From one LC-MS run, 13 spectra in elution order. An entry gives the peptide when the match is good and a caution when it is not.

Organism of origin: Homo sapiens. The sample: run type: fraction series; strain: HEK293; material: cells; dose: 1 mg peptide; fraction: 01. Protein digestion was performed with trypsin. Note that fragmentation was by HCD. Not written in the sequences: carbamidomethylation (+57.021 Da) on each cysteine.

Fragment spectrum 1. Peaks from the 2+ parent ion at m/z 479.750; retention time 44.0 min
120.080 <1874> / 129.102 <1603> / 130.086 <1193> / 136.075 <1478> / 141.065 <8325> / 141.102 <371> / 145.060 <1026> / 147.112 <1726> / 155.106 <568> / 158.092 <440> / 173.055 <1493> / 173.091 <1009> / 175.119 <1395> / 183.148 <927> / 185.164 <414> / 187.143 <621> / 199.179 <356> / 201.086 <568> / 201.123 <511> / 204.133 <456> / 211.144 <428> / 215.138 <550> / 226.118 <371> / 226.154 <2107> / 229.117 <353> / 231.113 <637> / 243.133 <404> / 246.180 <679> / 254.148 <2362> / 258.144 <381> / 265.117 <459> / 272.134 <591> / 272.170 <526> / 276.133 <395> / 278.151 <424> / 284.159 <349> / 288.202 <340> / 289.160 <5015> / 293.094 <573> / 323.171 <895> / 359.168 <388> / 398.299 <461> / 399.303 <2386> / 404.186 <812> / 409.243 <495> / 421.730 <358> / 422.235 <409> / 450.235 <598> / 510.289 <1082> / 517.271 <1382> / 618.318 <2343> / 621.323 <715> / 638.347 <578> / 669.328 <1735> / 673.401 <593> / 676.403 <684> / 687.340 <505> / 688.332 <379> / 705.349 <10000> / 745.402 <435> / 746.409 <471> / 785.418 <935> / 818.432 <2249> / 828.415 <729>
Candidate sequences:
#1 (carb)-PISTLDNR, probability 99%
Molecular formula: C39H67N13O15
Peak assignments: 141.07: b(1); 158.09: y(1)-NH3; 175.12: y(1); 187.14: internal TL-CO; 201.12: internal IS; 215.14: internal TL; 226.15: a(2); 229.12: internal LD; 254.15: b(2); 272.13: y(2)-NH3; 289.16: y(2); 323.17: b(3)-H2O; 404.19: y(3); 517.27: y(4); 618.32: y(5); 687.34: y(6)-H2O; 705.35: y(6); 818.43: y(7)

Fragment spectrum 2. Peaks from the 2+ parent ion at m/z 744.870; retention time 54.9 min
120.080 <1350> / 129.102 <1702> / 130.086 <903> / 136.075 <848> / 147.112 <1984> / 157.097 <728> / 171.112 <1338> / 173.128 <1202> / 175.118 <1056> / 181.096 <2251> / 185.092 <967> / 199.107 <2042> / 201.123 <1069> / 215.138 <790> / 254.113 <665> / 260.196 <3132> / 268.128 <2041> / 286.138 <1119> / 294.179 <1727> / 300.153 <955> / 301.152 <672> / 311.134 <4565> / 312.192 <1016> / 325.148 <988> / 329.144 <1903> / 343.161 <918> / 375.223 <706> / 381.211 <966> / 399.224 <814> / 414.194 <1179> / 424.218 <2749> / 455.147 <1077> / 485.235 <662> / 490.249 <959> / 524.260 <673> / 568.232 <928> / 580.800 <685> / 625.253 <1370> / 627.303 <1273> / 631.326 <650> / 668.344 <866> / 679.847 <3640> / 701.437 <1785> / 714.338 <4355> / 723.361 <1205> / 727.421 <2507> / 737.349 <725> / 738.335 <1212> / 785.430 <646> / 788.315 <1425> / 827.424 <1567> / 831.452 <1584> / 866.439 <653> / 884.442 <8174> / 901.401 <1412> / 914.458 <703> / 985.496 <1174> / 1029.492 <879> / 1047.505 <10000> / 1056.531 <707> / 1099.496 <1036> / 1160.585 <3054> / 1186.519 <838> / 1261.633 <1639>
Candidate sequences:
#1 (carb)-SPTLYGISHDDLK, probability 99%
Molecular formula: C65H101N17O23
Peak assignments: 129.10: y(1)-H2O; 130.09: y(1)-NH3; 136.08: immonium Y; 147.11: y(1); 171.11: internal GI; 173.13: internal IS-CO; 181.10: internal PT-H2O; 199.11: internal PT; 201.12: internal IS; 215.14: internal TL; 260.20: y(2); 294.18: internal PTL-H2O; 301.15: a(3); 311.13: b(3)-H2O; 312.19: internal PTL; 329.14: b(3); 375.22: y(3); 424.22: b(4)-H2O; 455.15: internal SHDD; 490.25: y(4); 524.26: y(9)++; 580.80: y(10)++; 627.30: y(5); 631.33: y(11)++; 679.85: y(12)++; 714.34: y(6); 827.42: y(7); 866.44: y(8)-H2O; 884.44: y(8); 1029.49: y(9)-H2O; 1047.51: y(9); 1160.59: y(10); 1261.63: y(11)

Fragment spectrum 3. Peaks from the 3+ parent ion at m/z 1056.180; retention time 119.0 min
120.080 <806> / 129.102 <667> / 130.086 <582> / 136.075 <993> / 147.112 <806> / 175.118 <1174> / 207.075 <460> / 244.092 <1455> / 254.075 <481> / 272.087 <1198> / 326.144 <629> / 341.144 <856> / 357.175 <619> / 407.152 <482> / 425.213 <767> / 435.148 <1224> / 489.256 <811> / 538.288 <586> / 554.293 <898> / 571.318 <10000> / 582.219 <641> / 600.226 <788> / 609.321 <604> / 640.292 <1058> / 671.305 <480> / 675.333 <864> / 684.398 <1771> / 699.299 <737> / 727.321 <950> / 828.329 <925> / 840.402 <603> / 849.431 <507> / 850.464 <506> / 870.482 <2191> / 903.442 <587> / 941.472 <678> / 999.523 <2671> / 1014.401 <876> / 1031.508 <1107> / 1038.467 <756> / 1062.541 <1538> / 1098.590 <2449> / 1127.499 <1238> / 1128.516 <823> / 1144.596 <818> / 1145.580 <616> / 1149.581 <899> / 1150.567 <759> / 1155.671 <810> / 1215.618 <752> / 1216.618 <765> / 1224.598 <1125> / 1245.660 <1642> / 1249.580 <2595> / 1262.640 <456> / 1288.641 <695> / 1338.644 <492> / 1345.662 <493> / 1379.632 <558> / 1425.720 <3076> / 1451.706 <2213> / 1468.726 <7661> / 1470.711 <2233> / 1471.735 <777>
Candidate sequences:
#1 (ac)-EVDEQMLNVQNKNSSYFVEWIPNNVK, probability 90%
Molecular formula: C140H212N36O46S
Peak assignments: 120.08: immonium F; 129.10: y(1)-H2O; 130.09: y(1)-NH3; 136.08: immonium Y; 147.11: y(1); 326.14: internal PNN; 425.21: internal PNNV; 554.29: y(5)-NH3; 571.32: y(5); 684.40: y(6); 840.40: y(14)-NH3++; 870.48: y(7); 999.52: y(8); 1098.59: y(9); 1245.66: y(10); 1262.64: y(21)++

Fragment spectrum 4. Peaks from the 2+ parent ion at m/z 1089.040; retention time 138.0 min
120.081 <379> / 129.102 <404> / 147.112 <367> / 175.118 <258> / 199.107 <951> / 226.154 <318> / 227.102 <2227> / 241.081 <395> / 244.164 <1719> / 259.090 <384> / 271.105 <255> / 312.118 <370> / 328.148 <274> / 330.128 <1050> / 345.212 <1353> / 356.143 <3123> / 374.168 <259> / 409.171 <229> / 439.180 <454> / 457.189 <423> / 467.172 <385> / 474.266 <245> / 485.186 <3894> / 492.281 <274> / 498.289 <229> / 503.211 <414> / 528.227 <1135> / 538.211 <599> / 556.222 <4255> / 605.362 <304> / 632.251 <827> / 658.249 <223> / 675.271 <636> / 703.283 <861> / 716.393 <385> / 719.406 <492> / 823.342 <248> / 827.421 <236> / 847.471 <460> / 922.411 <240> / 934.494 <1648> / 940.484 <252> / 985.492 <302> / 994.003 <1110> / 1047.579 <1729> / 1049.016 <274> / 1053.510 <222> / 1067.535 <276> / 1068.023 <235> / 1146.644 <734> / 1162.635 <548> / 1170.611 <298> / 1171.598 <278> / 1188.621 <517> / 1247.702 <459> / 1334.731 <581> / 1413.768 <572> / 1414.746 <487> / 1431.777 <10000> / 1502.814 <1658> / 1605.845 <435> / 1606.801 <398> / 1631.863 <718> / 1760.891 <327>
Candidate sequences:
#1 (carb)-FPEEEAPSTVLSQNLFTPK, probability 99%
Molecular formula: C98H149N23O33
Peak assignments: 120.08: immonium F; 129.10: y(1)-H2O; 147.11: y(1); 199.11: internal TP; 226.15: y(2)-H2O; 227.10: internal PE; 241.08: internal EE-H2O; 244.16: y(2); 259.09: internal EE; 312.12: internal EEA-H2O; 330.13: internal EEA; 345.21: y(3); 356.14: internal PEE; 474.27: y(4)-H2O; 485.19: internal PEEE; 492.28: y(4); 498.29: internal PSTVL; 556.22: internal PEEEA; 605.36: y(5); 716.39: y(13)++; 719.41: y(6); 847.47: y(7); 934.49: y(8); 985.49: y(18)-NH3++; 994.00: y(18)++; 1047.58: y(9); 1146.64: y(10); 1247.70: y(11); 1334.73: y(12); 1413.77: y(13)-H2O; 1414.75: y(13)-NH3; 1431.78: y(13); 1502.81: y(14); 1631.86: y(15); 1760.89: y(16)

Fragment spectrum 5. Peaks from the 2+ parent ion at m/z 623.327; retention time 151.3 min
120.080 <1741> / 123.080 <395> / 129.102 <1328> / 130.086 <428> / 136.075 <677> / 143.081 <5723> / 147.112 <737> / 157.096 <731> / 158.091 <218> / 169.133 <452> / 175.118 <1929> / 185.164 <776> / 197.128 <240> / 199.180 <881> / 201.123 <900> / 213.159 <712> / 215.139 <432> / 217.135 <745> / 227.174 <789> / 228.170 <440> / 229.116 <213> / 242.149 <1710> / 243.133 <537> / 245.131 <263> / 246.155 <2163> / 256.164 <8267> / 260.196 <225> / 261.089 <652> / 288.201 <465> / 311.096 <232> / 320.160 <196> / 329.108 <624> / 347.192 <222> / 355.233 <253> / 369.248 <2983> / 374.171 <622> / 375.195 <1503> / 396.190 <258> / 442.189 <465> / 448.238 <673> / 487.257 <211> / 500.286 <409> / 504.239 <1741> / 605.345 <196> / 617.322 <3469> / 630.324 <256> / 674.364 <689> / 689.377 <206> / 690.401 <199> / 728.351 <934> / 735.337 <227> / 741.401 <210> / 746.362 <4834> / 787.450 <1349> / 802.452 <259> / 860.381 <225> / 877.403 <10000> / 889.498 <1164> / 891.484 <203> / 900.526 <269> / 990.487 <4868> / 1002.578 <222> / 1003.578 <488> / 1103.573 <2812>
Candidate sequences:
#1 (carb)-VLLMELEEAR, probability 99%
Molecular formula: C53H92N14O18S
Peak assignments: 143.08: b(1); 158.09: y(1)-NH3; 175.12: y(1); 199.18: internal LL-CO; 215.14: internal EL-CO; 217.14: internal LM-CO; 227.17: internal LL; 228.17: a(2); 243.13: internal EL; 245.13: internal LM; 246.16: y(2); 256.16: b(2); 261.09: internal ME; 369.25: b(3); 374.17: internal LME; 375.20: y(3); 487.26: internal LLME; 500.29: b(4); 504.24: y(4); 617.32: y(5); 728.35: y(6)-H2O; 746.36: y(6); 860.38: y(7)-NH3; 877.40: y(7); 990.49: y(8); 1103.57: y(9)

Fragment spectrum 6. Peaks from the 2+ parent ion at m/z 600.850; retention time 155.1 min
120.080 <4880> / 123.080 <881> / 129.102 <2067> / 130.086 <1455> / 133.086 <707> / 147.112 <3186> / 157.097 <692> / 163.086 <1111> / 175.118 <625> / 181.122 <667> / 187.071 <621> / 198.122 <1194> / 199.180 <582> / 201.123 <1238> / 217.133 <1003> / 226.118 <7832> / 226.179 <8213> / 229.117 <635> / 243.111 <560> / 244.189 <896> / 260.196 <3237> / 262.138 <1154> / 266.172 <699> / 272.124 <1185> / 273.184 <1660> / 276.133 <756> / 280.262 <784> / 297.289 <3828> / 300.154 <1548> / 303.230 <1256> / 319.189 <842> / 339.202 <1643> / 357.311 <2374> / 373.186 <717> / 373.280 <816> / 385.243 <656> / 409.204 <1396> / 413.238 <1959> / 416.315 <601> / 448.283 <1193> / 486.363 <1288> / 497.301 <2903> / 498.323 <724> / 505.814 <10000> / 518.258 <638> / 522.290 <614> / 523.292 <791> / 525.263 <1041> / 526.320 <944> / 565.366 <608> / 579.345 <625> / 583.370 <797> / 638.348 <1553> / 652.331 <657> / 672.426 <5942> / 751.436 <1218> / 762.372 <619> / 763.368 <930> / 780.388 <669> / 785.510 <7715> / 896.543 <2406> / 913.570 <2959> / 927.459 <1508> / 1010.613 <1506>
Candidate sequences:
#1 (carb)-FPQIGELILK, probability 99%
Molecular formula: C57H93N13O15
Peak assignments: 120.08: immonium F; 129.10: y(1)-H2O; 130.09: y(1)-NH3; 147.11: y(1); 163.09: a(1); 187.07: internal GE; 198.12: internal PQ-CO; 226.12: internal PQ; 260.20: y(2); 300.15: internal IGE; 339.20: internal PQI; 373.28: y(3); 413.24: internal IGEL; 448.28: y(8)-H2O++; 486.36: y(4); 497.30: y(9)-NH3++; 505.81: y(9)++; 525.26: internal PQIGE; 638.35: internal PQIGEL; 672.43: y(6); 785.51: y(7); 896.54: y(8)-NH3; 913.57: y(8); 1010.61: y(9)

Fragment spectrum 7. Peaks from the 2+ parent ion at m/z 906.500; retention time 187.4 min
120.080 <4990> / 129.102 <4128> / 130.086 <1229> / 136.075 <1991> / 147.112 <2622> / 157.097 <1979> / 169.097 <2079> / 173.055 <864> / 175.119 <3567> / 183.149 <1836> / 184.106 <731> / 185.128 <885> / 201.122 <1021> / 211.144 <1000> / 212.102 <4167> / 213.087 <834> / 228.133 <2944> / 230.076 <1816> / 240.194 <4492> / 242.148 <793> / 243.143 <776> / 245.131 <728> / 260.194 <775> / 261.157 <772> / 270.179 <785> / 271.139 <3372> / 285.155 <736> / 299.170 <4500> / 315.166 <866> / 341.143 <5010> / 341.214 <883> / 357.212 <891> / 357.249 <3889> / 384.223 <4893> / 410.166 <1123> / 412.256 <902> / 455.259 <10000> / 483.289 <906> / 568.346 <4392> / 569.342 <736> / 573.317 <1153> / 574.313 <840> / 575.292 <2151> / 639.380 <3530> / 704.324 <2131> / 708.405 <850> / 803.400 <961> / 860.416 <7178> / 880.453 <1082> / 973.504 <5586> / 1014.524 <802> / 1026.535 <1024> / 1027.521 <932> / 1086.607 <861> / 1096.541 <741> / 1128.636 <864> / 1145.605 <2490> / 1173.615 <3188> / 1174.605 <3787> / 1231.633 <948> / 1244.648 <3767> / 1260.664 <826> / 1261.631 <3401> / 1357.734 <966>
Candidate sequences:
#1 (carb)-GGILAIASLIGVEGGNATR, probability 99%
Molecular formula: C77H134N24O26
Peak assignments: 129.10: internal GV-CO; 157.10: internal GV; 175.12: y(1); 185.13: internal LA; 201.12: internal SL; 243.14: a(3); 270.18: internal IGV; 271.14: b(3); 384.22: b(4); 455.26: b(5); 568.35: b(6); 575.29: y(6); 639.38: b(7); 704.32: y(7); 708.41: b(8)-H2O; 803.40: y(8); 860.42: y(9); 973.50: y(10); 1086.61: y(11); 1173.62: y(12); 1244.65: y(13); 1357.73: y(14)

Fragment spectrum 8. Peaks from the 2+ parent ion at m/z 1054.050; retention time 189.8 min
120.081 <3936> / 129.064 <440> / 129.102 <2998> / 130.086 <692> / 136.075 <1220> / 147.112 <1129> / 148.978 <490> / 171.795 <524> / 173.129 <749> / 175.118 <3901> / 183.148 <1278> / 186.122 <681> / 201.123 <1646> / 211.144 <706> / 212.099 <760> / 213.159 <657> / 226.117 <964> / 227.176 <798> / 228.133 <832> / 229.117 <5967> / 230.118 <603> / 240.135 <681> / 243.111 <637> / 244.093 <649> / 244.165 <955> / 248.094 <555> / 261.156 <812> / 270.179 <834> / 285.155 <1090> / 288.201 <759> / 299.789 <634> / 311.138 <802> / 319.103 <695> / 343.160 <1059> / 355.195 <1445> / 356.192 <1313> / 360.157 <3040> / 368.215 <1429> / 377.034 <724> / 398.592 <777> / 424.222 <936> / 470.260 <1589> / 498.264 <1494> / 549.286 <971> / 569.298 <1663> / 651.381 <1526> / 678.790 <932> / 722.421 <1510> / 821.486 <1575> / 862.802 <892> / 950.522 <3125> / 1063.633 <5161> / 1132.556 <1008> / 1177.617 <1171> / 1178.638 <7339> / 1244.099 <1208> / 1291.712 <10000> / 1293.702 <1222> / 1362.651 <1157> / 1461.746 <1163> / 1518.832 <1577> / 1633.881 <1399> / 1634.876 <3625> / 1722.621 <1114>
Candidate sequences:
#1 VEMLDN(deam)LLDIEVAYSLLR, probability 80%
#2 VEMLDNLLDIEVAYSLLR via the M+1 peak, probability 20%
The 1 Da shift has two readings: isotope or deamidation.
Peak assignments (top candidate): 136.08: immonium Y; 175.12: y(1); 201.12: a(2); 227.18: internal LL; 229.12: b(2); 230.12: b(2) M+1; 288.20: y(2); 360.16: b(3); 651.38: y(5); 722.42: y(6); 821.49: y(7); 950.52: y(8); 1178.64: y(10); 1291.71: y(11); 1634.88: y(14)

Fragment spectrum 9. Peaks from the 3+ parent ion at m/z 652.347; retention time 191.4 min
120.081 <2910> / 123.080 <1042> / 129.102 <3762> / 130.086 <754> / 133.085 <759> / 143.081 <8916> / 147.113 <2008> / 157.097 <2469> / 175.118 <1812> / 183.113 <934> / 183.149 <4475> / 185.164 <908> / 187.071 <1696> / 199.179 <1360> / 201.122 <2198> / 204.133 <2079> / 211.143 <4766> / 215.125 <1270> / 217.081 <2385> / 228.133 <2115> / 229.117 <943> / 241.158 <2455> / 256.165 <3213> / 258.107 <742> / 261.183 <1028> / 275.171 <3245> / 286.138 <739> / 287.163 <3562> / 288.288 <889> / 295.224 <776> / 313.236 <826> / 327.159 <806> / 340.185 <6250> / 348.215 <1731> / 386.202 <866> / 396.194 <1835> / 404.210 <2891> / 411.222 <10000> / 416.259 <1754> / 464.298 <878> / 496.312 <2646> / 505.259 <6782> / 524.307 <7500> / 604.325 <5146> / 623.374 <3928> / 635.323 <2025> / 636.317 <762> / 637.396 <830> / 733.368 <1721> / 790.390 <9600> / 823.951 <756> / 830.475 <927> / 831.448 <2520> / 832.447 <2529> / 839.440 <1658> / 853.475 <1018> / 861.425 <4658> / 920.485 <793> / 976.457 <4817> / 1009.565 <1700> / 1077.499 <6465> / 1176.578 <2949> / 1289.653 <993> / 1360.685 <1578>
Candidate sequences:
#1 (carb)-VLPLEALVTDAGEVTEAGK, probability 99%
Molecular formula: C85H143N21O31
Peak assignments: 129.10: y(1)-H2O; 130.09: y(1)-NH3; 143.08: b(1); 147.11: y(1); 183.11: internal VT-H2O; 183.15: internal LP-CO; 187.07: internal DA; 201.12: internal VT; 204.13: y(2); 211.14: internal LP; 217.08: internal TD; 229.12: internal EV; 256.17: b(2); 258.11: internal AGE; 275.17: y(3); 286.14: internal GEV; 340.19: internal PLE; 386.20: y(4)-H2O; 404.21: y(4); 411.22: internal PLEA; 505.26: y(5); 524.31: internal PLEAL; 604.33: y(6); 623.37: internal PLEALV; 636.32: y(13)-H2O++; 733.37: y(7); 790.39: y(8); 861.43: y(9); 976.46: y(10); 1077.50: y(11); 1176.58: y(12); 1289.65: y(13); 1360.69: y(14)

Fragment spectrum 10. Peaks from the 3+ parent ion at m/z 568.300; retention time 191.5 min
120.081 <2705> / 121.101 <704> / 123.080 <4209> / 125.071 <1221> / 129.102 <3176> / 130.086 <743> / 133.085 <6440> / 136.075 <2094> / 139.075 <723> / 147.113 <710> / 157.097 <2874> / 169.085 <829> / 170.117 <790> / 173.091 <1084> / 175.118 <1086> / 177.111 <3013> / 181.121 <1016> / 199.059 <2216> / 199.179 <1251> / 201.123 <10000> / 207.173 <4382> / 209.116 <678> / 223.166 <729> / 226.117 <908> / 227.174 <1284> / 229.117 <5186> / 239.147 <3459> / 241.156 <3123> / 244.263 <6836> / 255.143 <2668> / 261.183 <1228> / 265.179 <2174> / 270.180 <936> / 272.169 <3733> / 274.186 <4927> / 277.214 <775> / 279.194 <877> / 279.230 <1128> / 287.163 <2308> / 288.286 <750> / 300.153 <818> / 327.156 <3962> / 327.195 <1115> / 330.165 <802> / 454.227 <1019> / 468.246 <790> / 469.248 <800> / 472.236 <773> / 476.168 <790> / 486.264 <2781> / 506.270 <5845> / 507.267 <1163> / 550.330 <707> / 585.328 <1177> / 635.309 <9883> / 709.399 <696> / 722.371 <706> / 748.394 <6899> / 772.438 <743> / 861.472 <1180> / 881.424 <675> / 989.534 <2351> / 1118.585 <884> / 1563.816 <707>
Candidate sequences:
#1 DLATALEQLLQ(deam)AYPR, probability 99%
Molecular formula: C76H123N19O25
Peak assignments: 136.08: immonium Y; 175.12: y(1); 201.12: a(2); 229.12: b(2); 255.14: y(2)-NH3; 272.17: y(2); 300.15: b(3); 454.23: b(5)-H2O; 472.24: b(5); 506.27: y(4); 635.31: y(5); 748.39: y(6); 861.47: y(7); 989.53: y(8); 1118.59: y(9)

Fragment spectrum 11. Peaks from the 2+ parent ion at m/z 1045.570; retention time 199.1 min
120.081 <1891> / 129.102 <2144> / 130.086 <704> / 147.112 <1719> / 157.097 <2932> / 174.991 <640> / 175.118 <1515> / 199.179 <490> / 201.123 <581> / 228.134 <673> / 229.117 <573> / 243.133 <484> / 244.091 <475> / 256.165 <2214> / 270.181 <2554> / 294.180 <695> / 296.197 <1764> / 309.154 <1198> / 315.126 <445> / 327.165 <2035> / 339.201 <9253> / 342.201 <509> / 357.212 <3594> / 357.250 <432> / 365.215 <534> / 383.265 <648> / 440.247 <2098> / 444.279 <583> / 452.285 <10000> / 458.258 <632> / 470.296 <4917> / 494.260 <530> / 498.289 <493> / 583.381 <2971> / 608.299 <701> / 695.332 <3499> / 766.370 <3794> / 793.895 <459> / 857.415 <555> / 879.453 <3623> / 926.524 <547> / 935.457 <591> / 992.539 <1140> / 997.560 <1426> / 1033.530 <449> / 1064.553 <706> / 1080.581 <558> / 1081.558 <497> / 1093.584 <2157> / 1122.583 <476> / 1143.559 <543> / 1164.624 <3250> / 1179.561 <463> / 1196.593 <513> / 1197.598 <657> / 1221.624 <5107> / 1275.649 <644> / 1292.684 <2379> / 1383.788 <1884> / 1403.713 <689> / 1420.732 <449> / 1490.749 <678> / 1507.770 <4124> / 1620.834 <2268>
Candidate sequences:
#1 (carb)-LVTLISQQATLLASNEAFK, probability 99%
Molecular formula: C93H156N24O30
Peak assignments: 120.08: immonium F; 129.10: a(1); 130.09: y(1)-NH3; 147.11: y(1); 157.10: b(1); 201.12: internal VT; 244.09: internal NE; 256.17: b(2); 294.18: y(2); 315.13: internal NEA; 339.20: b(3)-H2O; 357.21: b(3); 365.22: y(3); 452.29: b(4)-H2O; 470.30: b(4); 494.26: y(4); 583.38: b(5); 608.30: y(5); 695.33: y(6); 766.37: y(7); 879.45: y(8); 926.52: b(8); 992.54: y(9); 997.56: b(9); 1093.58: y(10); 1164.62: y(11); 1275.65: y(12)-NH3; 1292.68: y(12); 1403.71: y(13)-NH3; 1420.73: y(13); 1490.75: y(14)-NH3; 1507.77: y(14); 1620.83: y(15)

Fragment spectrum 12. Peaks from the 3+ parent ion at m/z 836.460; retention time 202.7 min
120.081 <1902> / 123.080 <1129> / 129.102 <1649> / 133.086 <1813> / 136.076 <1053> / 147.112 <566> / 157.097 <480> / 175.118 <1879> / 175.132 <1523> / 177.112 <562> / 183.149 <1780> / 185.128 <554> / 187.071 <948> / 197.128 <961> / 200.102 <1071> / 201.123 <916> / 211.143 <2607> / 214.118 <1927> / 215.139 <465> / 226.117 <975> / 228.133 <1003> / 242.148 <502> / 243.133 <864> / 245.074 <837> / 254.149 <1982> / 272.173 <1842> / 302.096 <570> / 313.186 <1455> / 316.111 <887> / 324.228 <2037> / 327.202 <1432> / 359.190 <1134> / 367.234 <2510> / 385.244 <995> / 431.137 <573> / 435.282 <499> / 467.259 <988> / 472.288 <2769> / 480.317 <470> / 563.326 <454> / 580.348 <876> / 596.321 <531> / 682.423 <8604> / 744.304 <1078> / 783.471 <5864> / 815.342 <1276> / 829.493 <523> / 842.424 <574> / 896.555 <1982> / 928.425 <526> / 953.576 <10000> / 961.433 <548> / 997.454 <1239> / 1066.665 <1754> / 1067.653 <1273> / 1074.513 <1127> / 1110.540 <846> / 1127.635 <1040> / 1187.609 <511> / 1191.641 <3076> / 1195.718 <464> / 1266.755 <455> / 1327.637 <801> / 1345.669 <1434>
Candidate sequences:
#1 GEDEAELALSLLAQLGITPLPLSR via the M+1 peak, probability 85%
#2 GEDEAELALSLLAQ(deam)LGITPLPLSR, probability 5%
The 1 Da shift has two readings: isotope or deamidation.
Molecular formula: C111H188N28O37
Peak assignments (top candidate): 175.12: y(1); 183.15: internal PL-CO; 185.13: internal LA; 187.07: b(2); 197.13: internal IT-H2O; 200.10: internal AQ; 201.12: internal LS; 211.14: internal PL; 215.14: internal IT; 228.13: y(4)-NH3++; 242.15: internal QL; 243.13: internal EL; 245.07: internal ED; 302.10: b(3); 313.19: internal LAQ; 316.11: internal DEA; 324.23: internal LPL; 385.24: internal LALS; 431.14: b(4); 472.29: y(4); 682.42: y(6); 744.30: b(7); 783.47: y(7); 815.34: b(8); 896.56: y(8); 928.43: b(9); 953.58: y(9); 997.45: b(10)-H2O; 1066.67: y(10); 1110.54: b(11)-H2O

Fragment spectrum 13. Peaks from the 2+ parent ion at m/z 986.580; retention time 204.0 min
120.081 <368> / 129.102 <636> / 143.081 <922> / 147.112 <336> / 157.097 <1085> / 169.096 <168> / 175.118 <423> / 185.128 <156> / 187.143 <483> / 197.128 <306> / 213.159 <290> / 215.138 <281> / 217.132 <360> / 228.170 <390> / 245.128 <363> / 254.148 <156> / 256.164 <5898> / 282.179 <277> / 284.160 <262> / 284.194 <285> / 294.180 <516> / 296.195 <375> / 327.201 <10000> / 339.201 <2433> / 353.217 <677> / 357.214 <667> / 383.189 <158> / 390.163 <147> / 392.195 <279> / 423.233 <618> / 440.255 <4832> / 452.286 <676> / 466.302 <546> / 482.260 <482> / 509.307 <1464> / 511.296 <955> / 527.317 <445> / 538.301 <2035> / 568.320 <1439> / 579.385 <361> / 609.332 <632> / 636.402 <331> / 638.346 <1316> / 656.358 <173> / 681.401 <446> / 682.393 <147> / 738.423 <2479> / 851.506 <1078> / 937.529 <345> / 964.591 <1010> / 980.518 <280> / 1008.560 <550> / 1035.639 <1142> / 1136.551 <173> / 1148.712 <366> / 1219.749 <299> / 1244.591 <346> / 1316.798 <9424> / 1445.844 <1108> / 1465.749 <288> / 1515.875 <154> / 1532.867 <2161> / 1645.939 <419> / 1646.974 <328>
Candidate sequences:
#1 (carb)-LVALSEPALALLGLGAPPAR, probability 99%
Molecular formula: C90H154N24O25
Peak assignments: 129.10: a(1); 157.10: b(1); 169.10: internal PA; 175.12: y(1); 185.13: internal AL; 228.17: a(2); 256.16: b(2); 282.18: internal PAL; 284.19: internal VAL; 327.20: b(3); 339.20: internal LGAP; 353.22: internal PALA; 423.23: y(4)-NH3; 440.26: y(4); 466.30: internal PALAL; 509.31: b(5)-H2O; 511.30: y(5); 527.32: b(5); 568.32: y(6); 579.39: internal PALALL; 638.35: b(6)-H2O; 656.36: b(6); 681.40: y(7); 738.42: y(8); 851.51: y(9); 937.53: b(9); 964.59: y(10); 1008.56: b(10); 1148.71: y(12); 1219.75: y(13); 1316.80: y(14); 1445.84: y(15); 1532.87: y(16)